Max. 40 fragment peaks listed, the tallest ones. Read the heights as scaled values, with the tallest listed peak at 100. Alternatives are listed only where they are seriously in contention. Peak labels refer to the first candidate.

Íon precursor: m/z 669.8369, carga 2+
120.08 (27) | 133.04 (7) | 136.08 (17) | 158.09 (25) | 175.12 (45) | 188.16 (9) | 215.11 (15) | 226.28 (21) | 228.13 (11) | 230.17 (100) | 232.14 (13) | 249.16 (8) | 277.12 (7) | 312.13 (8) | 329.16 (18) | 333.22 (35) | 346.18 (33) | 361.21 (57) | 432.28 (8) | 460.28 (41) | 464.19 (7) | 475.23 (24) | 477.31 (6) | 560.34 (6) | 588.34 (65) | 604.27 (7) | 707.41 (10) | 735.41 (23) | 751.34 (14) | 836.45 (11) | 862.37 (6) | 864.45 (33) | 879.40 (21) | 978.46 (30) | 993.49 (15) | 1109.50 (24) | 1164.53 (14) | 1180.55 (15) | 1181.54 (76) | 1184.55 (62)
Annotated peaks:
- 175.12: y(1)
- 232.14: y(2)
- 346.18: y(3)
- 475.23: y(4)
- 604.27: y(5)
- 751.34: y(6)
- 879.40: y(7)
- 978.46: y(8)
- 361.21: b(1)
- 460.28: b(2)
- 588.34: b(3)
- 735.41: b(4)
- 864.45: b(5)
- 993.49: b(6)
- 158.09: y(1)-NH3
- 215.11: y(2)-NH3
- 329.16: y(3)-NH3
- 862.37: y(7)-NH3
- 333.22: a(1)
- 432.28: a(2)
- 560.34: a(3)
- 707.41: a(4)
- 836.45: a(5)
- 228.13: int. VQ
- 277.12: int. FE
- 120.08: imm. F
- 230.17: cleaved tag
Sequence: (tmt)-MVQFEENGR
Conf.: 99%
Other possibilities: nothing close
Mods: a TMT 6/10/11-plex tag on the N-terminus
Molecular formula: C54[13C]4H92N15[15N]O18S
Bonds covered: 8 of 8
Source protein: T-complex protein 1 subunit gamma (CCT3, P49368)
Location: 182-190
Neutral mass: 1337.659 Da
Stretches of unproven order: none

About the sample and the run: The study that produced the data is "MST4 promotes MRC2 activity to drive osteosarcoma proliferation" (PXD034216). Sample origin: Homo sapiens. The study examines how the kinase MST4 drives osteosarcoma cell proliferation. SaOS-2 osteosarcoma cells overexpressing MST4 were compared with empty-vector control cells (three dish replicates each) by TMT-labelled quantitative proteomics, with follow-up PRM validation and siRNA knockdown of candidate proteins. Sample conditions: strain: SaOS-2; material: osteosarcoma cells; tmt mix: MST4 overexpression and empty vector control, three replicates each. The peptides result from digestion with trypsin. Instrument: Orbitrap Fusion (fragmentation by HCD).